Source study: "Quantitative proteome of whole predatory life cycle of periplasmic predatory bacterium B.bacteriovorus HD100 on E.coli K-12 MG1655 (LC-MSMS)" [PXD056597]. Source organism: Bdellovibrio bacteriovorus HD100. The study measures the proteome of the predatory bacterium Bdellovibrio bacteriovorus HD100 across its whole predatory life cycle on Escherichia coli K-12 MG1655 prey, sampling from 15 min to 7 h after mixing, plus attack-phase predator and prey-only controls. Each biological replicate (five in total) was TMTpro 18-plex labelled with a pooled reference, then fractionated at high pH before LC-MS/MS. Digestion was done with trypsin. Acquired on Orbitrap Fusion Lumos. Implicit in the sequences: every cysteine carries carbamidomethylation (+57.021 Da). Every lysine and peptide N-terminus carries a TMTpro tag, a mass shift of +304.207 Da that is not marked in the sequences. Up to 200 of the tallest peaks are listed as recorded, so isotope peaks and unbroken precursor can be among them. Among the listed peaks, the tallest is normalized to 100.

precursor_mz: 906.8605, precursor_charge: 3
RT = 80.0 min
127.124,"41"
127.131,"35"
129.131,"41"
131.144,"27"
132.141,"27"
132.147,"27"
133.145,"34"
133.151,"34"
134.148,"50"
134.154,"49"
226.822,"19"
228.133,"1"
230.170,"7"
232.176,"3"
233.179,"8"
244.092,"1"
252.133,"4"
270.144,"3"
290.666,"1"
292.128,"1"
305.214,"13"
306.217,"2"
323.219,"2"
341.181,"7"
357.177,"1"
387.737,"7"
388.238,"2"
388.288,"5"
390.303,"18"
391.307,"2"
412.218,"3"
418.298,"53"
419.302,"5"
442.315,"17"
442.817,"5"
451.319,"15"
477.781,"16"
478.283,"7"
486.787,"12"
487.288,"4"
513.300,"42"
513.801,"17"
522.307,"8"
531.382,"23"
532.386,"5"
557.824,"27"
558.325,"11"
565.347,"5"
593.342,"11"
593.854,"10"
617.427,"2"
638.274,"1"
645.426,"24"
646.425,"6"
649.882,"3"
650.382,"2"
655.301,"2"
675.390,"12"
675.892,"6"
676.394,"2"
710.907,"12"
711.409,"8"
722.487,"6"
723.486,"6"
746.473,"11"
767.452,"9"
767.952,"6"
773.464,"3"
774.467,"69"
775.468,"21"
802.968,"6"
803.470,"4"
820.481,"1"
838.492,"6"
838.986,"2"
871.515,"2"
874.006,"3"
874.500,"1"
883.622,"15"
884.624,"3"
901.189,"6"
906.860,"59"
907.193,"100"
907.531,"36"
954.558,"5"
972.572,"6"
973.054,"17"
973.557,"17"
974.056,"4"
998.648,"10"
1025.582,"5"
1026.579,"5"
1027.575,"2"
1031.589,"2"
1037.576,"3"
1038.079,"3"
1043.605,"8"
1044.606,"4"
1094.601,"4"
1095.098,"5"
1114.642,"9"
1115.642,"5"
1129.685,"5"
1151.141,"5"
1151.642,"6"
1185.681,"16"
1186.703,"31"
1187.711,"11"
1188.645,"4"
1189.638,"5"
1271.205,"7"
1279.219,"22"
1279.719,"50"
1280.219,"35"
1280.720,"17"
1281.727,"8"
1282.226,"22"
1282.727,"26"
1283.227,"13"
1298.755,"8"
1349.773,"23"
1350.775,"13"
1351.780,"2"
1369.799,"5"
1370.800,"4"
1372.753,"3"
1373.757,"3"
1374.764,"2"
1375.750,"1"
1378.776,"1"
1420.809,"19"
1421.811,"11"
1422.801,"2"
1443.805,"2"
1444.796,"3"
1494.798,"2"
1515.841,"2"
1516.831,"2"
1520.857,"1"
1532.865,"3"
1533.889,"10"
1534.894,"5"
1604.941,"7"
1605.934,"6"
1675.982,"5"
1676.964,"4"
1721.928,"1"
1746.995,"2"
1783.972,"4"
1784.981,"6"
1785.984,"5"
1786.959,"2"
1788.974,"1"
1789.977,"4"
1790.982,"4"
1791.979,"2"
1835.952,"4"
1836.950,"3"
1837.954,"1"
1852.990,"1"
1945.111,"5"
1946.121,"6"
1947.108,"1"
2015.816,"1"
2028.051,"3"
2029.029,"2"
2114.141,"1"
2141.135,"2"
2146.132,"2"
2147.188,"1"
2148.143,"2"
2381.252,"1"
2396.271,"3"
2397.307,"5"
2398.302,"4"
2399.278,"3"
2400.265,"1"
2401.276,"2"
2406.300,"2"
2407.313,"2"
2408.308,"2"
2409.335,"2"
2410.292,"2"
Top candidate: IINEPTAAALAYGMDKK, 99%
Molecular formula: C104[13C]21H207N23[15N]6O34S; Theoretical neutral mass: 2717.5608 Da; Cleavages seen: 16 of 16; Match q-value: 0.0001; Protein match: Chaperone protein DnaK (dnaK, Q6MNF8); Protein positions: 165-181
Matched peaks: 451.319 y1 +K, 883.622 y2 +K, 442.315 y2(2+), 998.648 y3 +D, 1129.685 y4 +M, 565.347 y4(2+), 1186.703 y5 +G, 593.854 y5(2+), 1349.773 y6 +Y, 675.390 y6(2+), 1420.809 y7 +A, 710.907 y7(2+), 1533.889 y8 +L, 767.452 y8(2+), 1604.941 y9 +A, 802.968 y9(2+), 1675.982 y10 +A, 838.492 y10(2+), 1746.995 y11 +A, 874.006 y11(2+), 1945.111 y13 +PT, 973.054 y13(2+), 1037.576 y14(2+) +E, 1094.601 y15(2+) +N, 1151.141 y16(2+) +I, 418.298 b1 +I, 531.382 b2 +I, 645.426 b3 +N, 774.467 b4 +E, 871.515 b5 +P, 972.572 b6 +T, 1043.605 b7 +A, 1114.642 b8 +A, 1185.681 b9 +A, 1298.755 b10 +L, 1369.799 b11 +A, 1532.865 b12 +Y, 1835.952 b15 +GMD, 954.558 b6-H2O, 1515.841 b12-NH3, 390.303 a1, 617.427 a3, 746.473 a4, 901.189 parent-NH3(3+), 906.860 parent(3+), 228.133 internal-IN, 244.092 internal-NE, 252.133 internal-PTA-H2O, 270.144 internal-PTA, 292.128 internal-AYG, 341.181 internal-PTAA, 357.177 internal-INE, 412.218 internal-PTAAA, 305.214 tag ion, 127.124 reporter, 127.131 reporter, 129.131 reporter, 131.144 reporter, 132.141 reporter, 132.147 reporter, 133.145 reporter, 133.151 reporter, 134.148 reporter, 134.154 reporter, 306.217 tag ion isotope, 391.307 a1 isotope, 419.302 b1 isotope, 442.817 y2(2+) isotope, 532.386 b2 isotope, 646.425 b3 isotope, 675.892 y6(2+) isotope, 676.394 y6(2+) 2nd isotope, 711.409 y7(2+) isotope, 767.952 y8(2+) isotope, 775.468 b4 isotope, 803.470 y9(2+) isotope, 874.500 y11(2+) isotope, 884.624 y2 isotope, 907.193 parent(3+) isotope, 907.531 parent(3+) 2nd isotope, 973.557 y13(2+) isotope, 974.056 y13(2+) 2nd isotope, 1038.079 y14(2+) isotope, 1044.606 b7 isotope, 1095.098 y15(2+) isotope, 1115.642 b8 isotope, 1151.642 y16(2+) isotope, 1187.711 y5 isotope, 1350.775 y6 isotope, 1351.780 y6 2nd isotope, 1370.800 b11 isotope, 1421.811 y7 isotope, 1534.894 y8 isotope, 1605.934 y9 isotope, 1836.950 b15 isotope, 1837.954 b15 2nd isotope, 1946.121 y13 isotope, 1947.108 y13 2nd isotope